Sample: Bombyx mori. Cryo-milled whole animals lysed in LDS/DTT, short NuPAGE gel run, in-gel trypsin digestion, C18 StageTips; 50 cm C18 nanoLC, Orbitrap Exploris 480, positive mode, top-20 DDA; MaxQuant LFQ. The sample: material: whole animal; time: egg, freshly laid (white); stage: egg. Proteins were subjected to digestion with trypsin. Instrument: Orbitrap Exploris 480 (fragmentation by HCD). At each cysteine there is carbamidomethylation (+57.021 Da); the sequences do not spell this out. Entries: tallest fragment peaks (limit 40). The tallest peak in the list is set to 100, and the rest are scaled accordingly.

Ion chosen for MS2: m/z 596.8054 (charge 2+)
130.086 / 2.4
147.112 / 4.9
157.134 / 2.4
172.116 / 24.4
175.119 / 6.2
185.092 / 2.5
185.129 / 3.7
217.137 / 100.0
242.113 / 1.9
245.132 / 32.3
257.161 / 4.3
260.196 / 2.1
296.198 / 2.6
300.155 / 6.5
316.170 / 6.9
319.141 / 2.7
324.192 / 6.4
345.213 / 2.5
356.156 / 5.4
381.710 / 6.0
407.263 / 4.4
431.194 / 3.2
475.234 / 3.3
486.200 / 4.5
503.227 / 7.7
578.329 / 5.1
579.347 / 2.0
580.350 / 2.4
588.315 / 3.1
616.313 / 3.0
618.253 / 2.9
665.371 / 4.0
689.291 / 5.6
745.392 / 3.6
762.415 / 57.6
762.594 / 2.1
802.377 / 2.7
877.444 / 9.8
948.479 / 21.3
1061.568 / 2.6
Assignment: MLADPSGNFIK (confidence 99%)
Modifications: none
Elemental formula: C53H85N13O16S
Theoretical neutral mass: 1191.5958 Da
Precursor mass error: +0.4 ppm
Share of listed intensity explained: 80%
Backbone bonds with an ion: 9 of 10
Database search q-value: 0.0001
Protein match: Peroxiredoxin-5 (732921, Q1HQ45)
Location: 127-137
Organism: Bombyx mori
Peak assignments: y1+ at 147.11, y2+ at 260.20, y3+ at 407.26, y5+ at 578.33, y6+ at 665.37, y7+ at 762.42, y7++ at 381.71, y8+ at 877.44, y9+ at 948.48, y10+ at 1061.57, b2+ at 245.13, b3+ at 316.17, b4+ at 431.19, y1-NH3+ at 130.09, y7-NH3+ at 745.39, a2+ at 217.14, internal LA-CO at 157.13, internal PS at 185.09, internal LA at 185.13, internal PSG at 242.11, internal LAD at 300.16, internal GNF at 319.14, internal PSGN at 356.16, internal PSGNF at 503.23, internal PSGNFI at 616.31